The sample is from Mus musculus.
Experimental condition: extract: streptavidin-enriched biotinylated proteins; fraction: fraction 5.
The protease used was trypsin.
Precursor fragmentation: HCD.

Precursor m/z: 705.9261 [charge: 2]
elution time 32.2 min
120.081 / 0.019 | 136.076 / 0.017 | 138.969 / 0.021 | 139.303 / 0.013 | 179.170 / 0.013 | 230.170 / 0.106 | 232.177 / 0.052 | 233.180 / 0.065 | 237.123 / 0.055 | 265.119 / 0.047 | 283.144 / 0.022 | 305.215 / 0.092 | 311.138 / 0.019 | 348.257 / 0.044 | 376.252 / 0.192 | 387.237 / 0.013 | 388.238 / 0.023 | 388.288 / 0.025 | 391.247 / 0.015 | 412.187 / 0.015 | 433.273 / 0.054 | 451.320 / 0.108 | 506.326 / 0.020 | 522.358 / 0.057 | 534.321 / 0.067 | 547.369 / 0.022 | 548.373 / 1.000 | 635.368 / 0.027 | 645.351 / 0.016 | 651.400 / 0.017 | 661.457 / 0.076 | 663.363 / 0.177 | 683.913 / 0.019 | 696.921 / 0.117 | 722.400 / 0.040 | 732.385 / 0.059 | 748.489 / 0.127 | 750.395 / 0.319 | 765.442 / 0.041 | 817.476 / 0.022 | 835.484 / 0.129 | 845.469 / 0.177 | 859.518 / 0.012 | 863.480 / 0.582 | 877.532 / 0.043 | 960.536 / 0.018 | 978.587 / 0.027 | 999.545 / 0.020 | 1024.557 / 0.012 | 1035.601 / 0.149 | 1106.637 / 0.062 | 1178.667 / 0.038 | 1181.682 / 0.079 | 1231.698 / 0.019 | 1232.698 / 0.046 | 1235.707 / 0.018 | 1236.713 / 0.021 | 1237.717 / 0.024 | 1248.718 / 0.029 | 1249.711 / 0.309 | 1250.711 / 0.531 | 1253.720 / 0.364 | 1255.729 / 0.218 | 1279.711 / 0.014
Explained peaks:
m/z 451.320: y1
m/z 548.373: y2
m/z 661.457: y3
m/z 748.489: y4
m/z 877.532: y5
m/z 978.587: y6
m/z 1035.601: y7
m/z 376.252: b1
m/z 433.273: b2
m/z 534.321: b3
m/z 663.363: b4
m/z 750.395: b5
m/z 863.480: b6
m/z 960.536: b7
m/z 859.518: y5-H2O
m/z 645.351: b4-H2O
m/z 732.385: b5-H2O
m/z 845.469: b6-H2O
m/z 348.257: a1
m/z 506.326: a3
m/z 635.368: a4
m/z 722.400: a5
m/z 835.484: a6
m/z 696.921: prec-H2O^2+
m/z 305.215: intact tag
Assignment: (tmtpro)-AGTESLPK(tmtpro) [99%]
Mods: a TMTpro tag on the N-terminus and a TMTpro tag on K8
Explained intensity: 59%
Bonds covered: 7 of 7
Species: Mus musculus
Cleavage: one end was not made by the enzyme
Order taken from the database: none